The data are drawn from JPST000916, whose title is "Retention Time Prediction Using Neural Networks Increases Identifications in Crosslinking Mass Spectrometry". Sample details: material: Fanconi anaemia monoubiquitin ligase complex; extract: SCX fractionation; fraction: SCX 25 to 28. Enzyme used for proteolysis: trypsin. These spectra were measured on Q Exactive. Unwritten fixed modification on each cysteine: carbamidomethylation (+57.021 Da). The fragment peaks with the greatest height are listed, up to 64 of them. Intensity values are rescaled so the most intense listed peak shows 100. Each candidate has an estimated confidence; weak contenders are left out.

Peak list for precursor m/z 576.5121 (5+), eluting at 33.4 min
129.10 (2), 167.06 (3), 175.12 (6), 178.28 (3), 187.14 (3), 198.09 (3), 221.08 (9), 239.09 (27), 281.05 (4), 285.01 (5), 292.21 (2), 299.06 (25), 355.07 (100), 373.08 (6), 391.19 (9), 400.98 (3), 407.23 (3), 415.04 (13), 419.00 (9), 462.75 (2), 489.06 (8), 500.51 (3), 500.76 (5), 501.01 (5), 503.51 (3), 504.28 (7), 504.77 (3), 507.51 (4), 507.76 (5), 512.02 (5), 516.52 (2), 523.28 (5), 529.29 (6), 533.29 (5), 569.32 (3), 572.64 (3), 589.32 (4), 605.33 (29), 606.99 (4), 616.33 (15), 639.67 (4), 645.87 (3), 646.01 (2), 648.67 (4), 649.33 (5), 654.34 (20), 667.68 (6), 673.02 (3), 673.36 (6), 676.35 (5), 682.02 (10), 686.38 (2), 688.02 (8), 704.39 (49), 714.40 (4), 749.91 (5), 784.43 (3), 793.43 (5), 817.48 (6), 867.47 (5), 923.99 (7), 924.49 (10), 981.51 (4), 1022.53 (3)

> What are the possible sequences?
  VRKQVSDGVAHIHASFNNTIVTITDR 0.99

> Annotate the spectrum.
175.12 -> y1 | 391.19 -> y3 | 504.28 -> y4 | 605.33 -> y5 | 704.39 -> y6 | 817.48 -> y7 | 407.23 -> b7^2 | 589.32 -> b11^2 | 645.87 -> b12^2 | 714.40 -> b13^2 | 749.91 -> b14^2 | 793.43 -> b15^2 | 529.29 -> b15^3 | 923.99 -> b17^2 | 616.33 -> b17^3 | 654.34 -> b18^3 | 688.02 -> b19^3 | 686.38 -> y6-H2O | 784.43 -> b15-H2O^2 | 1022.53 -> b19-H2O^2 | 924.49 -> b17^2 13C